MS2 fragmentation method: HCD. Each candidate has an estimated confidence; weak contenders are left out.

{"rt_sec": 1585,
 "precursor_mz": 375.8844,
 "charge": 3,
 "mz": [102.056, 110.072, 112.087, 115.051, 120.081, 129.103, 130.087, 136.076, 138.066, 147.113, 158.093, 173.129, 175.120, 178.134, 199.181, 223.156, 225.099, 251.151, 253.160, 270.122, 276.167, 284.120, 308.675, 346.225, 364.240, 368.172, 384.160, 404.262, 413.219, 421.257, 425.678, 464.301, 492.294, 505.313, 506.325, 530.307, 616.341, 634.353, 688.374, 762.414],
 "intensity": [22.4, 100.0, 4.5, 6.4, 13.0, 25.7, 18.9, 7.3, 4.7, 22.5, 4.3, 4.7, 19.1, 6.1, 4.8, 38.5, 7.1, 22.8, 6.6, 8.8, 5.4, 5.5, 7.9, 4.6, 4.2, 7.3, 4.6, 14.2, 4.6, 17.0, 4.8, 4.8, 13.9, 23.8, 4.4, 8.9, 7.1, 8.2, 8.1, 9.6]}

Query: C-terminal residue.
That is lysine (K).

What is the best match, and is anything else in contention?
#1 HIIGAETTRK (99%)

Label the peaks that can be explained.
{"147.11": "y1", "404.26": "y3", "505.31": "y4", "253.16": "y4 2+", "634.35": "y5", "762.41": "y7", "251.15": "b2", "421.26": "b4", "492.29": "b5", "129.10": "y1-H2O", "130.09": "y1-NH3", "616.34": "y5-H2O", "308.68": "y5-H2O 2+", "346.23": "b3-H2O", "223.16": "a2", "464.30": "a5", "102.06": "E immonium", "110.07": "H immonium", "112.09": "R-NH3 immonium"}

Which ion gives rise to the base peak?
m/z 110.072, ion H immonium, the immonium ion of histidine.

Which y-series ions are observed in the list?
y1, y3, y4, y5 and y7.